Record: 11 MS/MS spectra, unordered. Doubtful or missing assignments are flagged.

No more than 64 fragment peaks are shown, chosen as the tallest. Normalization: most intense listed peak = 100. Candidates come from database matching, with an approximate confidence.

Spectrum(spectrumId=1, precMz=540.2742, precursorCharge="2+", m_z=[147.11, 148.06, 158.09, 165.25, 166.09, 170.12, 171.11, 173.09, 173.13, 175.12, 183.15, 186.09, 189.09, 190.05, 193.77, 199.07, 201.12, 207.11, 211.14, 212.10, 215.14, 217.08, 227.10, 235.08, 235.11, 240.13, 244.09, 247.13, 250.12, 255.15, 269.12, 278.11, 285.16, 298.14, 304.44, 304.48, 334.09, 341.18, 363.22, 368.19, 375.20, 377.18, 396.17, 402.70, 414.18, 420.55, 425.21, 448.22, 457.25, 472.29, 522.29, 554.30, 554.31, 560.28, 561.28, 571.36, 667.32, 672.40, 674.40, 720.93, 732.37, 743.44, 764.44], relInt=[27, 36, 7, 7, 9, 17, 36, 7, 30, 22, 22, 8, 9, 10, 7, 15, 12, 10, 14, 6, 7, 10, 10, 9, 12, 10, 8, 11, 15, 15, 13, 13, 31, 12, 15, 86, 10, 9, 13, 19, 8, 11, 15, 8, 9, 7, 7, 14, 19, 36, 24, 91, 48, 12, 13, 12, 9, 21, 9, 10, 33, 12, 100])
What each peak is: 148.06 y1 +E; 247.13 y2 +V; 171.11 b2 +AV; 285.16 b3 +N; 448.22 b4 +Y; 732.37 b8
Call: AVNYVGAGTVE (70%)

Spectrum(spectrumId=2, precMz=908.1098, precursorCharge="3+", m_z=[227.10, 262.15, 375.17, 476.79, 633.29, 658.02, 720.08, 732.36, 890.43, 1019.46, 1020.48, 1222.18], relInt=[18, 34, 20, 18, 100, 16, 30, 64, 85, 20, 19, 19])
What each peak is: -
Call: unknown

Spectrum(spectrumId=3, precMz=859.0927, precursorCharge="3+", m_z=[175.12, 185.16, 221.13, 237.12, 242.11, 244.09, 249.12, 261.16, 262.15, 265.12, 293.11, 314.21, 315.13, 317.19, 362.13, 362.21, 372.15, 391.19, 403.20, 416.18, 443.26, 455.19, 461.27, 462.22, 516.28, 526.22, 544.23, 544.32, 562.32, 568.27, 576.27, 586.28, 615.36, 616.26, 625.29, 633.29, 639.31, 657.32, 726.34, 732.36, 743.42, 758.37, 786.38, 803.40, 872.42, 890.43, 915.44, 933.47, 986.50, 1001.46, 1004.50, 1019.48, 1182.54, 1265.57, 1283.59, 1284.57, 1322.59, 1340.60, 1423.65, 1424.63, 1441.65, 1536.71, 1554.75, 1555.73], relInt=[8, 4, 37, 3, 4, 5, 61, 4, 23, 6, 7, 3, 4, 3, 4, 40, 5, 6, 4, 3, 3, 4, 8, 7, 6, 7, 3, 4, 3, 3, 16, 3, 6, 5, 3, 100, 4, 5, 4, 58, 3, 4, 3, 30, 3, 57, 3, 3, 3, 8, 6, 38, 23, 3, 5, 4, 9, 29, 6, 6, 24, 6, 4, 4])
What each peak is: -
Call: none found

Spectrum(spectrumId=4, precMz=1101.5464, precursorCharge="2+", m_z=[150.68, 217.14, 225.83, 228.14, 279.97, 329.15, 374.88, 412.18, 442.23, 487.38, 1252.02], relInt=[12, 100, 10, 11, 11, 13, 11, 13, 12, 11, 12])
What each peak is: 329.15 y2 +FY; 442.23 y3 +L; 228.14 b2 +LN
Call: LNSHM(ox)NALHLGSQANRLFY (40%)

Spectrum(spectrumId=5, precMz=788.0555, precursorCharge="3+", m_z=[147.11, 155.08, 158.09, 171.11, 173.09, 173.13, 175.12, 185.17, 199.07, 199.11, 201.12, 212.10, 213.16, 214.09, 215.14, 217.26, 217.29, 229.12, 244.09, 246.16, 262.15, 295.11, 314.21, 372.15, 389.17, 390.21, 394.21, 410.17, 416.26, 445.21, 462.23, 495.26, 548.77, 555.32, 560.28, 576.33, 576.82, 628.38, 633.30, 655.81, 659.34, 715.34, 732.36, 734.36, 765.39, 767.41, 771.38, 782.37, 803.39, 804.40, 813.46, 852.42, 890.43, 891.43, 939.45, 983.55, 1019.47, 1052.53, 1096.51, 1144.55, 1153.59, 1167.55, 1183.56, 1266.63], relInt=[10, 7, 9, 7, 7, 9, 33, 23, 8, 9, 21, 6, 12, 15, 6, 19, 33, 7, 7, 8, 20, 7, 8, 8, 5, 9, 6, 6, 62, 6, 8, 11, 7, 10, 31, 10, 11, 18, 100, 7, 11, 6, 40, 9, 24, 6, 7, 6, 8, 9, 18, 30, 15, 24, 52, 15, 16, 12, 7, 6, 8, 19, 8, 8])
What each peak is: 147.11 y1 +K; 394.21 y3 +GW(kyn); 495.26 y4 +T; 765.39 y8; 852.42 y9 +S; 939.45 y10 +S; 1052.53 y11 +I; 1167.55 y12 +D; 1266.63 y13 +V; 199.11 b2 +TP; 555.32 b5 +VKE; 1096.51 b10; 548.77 b10++; 655.81 b12++ +VD; 171.11 a2; 782.37 prec-NH3+++
Call: TPVKEPNSENVDISSGGGVTGW(kyn)K (85%)
Species: Homo sapiens

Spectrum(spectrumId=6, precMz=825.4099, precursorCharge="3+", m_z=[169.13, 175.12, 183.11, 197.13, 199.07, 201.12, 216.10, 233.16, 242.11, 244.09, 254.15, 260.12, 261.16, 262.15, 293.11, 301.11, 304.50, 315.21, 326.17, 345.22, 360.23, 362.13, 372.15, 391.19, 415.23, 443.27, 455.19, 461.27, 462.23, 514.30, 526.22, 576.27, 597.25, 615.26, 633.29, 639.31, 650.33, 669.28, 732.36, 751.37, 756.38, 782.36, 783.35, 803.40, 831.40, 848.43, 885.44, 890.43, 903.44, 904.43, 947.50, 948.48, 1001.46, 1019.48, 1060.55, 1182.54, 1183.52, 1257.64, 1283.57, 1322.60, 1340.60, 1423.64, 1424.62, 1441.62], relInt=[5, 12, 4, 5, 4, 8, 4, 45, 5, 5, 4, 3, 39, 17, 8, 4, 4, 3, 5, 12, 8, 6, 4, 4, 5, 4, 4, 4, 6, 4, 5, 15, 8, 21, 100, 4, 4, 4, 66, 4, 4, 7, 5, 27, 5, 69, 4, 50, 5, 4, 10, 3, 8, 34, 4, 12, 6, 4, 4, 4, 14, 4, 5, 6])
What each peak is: 175.12 y1 +R; 345.22 y3 +GI; 650.33 y5 +W(kyn)D; 751.37 y6 +T; 848.43 y7 +P; 947.50 y8 +V; 633.29 y5-NH3; 831.40 y7-NH3; 669.28 b7-H2O; 782.36 b8-H2O; 783.35 b8-NH3; 201.12 a2; 244.09 GEG internal; 301.11 ENG internal; 326.17 PVE internal; 615.26 PVESSD internal
Call: VENGEGTIPVESSDIVPTW(kyn)DGIR (40%)

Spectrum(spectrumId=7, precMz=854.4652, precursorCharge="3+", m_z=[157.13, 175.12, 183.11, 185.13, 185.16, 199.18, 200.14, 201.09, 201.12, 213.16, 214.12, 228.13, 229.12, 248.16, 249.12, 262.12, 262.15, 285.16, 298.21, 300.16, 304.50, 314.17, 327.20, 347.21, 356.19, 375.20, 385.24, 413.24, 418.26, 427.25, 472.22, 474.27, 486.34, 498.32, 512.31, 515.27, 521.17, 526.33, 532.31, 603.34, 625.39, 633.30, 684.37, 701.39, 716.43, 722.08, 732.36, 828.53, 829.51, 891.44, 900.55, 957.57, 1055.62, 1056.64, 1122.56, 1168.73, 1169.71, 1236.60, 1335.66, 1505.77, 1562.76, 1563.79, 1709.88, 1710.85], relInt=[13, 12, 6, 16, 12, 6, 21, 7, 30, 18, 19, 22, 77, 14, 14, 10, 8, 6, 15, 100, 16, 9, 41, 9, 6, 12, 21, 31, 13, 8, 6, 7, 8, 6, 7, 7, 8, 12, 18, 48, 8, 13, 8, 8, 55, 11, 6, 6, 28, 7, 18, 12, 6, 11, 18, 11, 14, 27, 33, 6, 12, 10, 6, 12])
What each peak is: 248.16 y2 +TK; 418.26 y4 +GI; 532.31 y5 +N; 603.34 y6 +A; 716.43 y7 +I; 829.51 y8 +I; 900.55 y9 +A; 1122.56 y10 +C[+119.0041]; 1236.60 y11 +N; 1335.66 y12 +V; 1505.77 y14 +GI; 1709.88 y16 +FG; 229.12 b2 +VE; 300.16 b3 +A; 413.24 b4 +I; 526.33 b5 +L; 625.39 b6 +V; 515.27 y5-NH3; 201.12 a2; 385.24 a4; 498.32 a5; 157.13 AI-CO internal; 185.13 AI internal; 185.16 LV-CO internal; 200.14 NI-CO internal; 201.09 EA internal; 213.16 LV internal; 214.12 VN internal; 228.13 NI internal; 262.12 FGG internal; 285.16 NGI internal; 298.21 AIL internal; 314.17 EAI internal; 327.20 LVN internal; 356.19 IANG internal; 375.20 NIF internal; 427.25 EAIL internal; 474.27 VNIF internal
Call: VEAILVNIFGGIVNC[+119.0041]AIIANGITK (40%)

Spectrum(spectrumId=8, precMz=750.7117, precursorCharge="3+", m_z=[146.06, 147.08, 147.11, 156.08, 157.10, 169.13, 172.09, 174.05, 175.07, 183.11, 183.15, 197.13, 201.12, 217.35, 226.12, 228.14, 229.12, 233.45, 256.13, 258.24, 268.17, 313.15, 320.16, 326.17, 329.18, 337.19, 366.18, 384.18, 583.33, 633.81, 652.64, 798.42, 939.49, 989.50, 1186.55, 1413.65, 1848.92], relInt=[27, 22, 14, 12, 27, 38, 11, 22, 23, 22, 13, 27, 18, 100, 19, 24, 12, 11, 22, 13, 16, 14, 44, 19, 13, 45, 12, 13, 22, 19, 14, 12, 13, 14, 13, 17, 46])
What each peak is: 147.11 y1 +K; 337.19 y2 +W(kyn); 583.33 y4 +FV; 1848.92 y15; 175.07 b2 +SS; 320.16 y2-NH3; 256.13 b3-H2O; 313.15 b4-H2O; 384.18 b5-H2O; 147.08 a2; 226.12 GAP internal; 228.14 VGA internal; 268.17 APV internal; 326.17 PVE internal
Call: SSVGAPVEVTHNFQVDFVW(kyn)K (40%)

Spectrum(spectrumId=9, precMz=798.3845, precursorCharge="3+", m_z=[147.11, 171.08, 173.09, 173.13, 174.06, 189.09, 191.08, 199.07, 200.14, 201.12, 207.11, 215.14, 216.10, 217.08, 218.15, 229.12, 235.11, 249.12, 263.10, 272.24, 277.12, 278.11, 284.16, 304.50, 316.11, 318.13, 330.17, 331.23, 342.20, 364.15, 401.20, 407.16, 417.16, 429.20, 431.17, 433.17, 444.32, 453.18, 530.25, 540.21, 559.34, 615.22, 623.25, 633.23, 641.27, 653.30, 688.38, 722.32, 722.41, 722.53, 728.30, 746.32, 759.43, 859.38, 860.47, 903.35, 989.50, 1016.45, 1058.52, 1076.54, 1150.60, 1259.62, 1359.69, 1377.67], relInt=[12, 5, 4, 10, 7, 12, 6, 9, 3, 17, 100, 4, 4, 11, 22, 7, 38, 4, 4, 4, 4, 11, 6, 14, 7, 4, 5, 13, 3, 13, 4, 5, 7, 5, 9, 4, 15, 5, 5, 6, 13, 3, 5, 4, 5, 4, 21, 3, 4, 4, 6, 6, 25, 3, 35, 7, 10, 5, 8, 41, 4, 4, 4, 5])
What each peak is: 147.11 y1 +K; 218.15 y2 +A; 331.23 y3 +I; 444.32 y4 +I; 559.34 y5 +D; 688.38 y6 +E; 759.43 y7 +A; 860.47 y8 +T; 1076.54 y10 +SE; 235.11 b2 +SF; 364.15 b3 +E; 903.35 b7; 200.14 y2-H2O; 201.12 y2-NH3; 1058.52 y10-H2O; 1259.62 y12-NH3; 1359.69 y13-H2O; 433.17 b4-H2O; 623.25 b5-H2O; 207.11 a2; 171.08 TS-H2O internal; 173.09 TA internal; 189.09 TS internal; 199.07 ES-H2O internal; 215.14 IT internal; 217.08 ES internal; 229.12 DI internal; 249.12 FE-CO internal; 263.10 FD internal; 277.12 FE internal; 278.11 SW(kyn) internal; 316.11 AED internal; 318.13 SET internal; 330.17 DIT internal; 342.20 DII internal; 407.16 ESW(kyn) internal; 417.16 TAED internal; 429.20 AEDI internal; 540.21 SW(kyn)FD internal
Call: SFESW(kyn)FDITSLSETAEDIIAK (90%)
Species: Homo sapiens

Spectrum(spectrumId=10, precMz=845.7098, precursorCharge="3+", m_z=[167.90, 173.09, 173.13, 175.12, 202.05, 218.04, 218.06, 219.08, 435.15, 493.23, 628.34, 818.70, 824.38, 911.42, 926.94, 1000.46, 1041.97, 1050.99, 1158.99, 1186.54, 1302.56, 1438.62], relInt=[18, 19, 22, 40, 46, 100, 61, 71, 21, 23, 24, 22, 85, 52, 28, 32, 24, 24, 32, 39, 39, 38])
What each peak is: 175.12 y1 +R; 493.23 y5; 824.38 y8 +PFS; 911.42 y9 +S; 1302.56 y12 +DQ(deam)F; 926.94 y17++; 1000.46 y18++ +F; 1050.99 y19++ +T; 219.08 b2 +AM(ox); 435.15 b4 +TD; 1041.97 y19-H2O++
Call: AM(ox)TDTFTLQAHDQ(deam)FSPFSSSSGR (65%); AM(ox)TDTFTLQ(deam)AHDQFSPFSSSSGR (20%)
The doubt is over which residue is modified.
Species: Homo sapiens

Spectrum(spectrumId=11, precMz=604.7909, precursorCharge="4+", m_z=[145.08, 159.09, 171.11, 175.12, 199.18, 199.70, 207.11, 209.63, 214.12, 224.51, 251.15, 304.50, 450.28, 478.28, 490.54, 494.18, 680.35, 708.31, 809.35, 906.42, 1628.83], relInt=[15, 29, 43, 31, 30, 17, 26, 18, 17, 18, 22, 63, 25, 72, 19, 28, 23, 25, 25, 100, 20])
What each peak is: 175.12 y1 +R; 494.18 y3 +PC[+119.0041]; 708.31 y5 +LT; 809.35 y6 +T; 906.42 y7 +P; 251.15 b2 +HL; 478.28 b5 +GGI; 450.28 a5; 171.11 LG internal; 159.09 immonium W
Call: HLGGIPWTYAEDAVPTLTPC[+119.0041]R (40%)

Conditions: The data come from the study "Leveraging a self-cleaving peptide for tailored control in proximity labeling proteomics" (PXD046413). Source organism: Homo sapiens. Protease for the digest: trypsin. The data come from Q Exactive HF. Note that fragments of known charge are reported as if singly charged.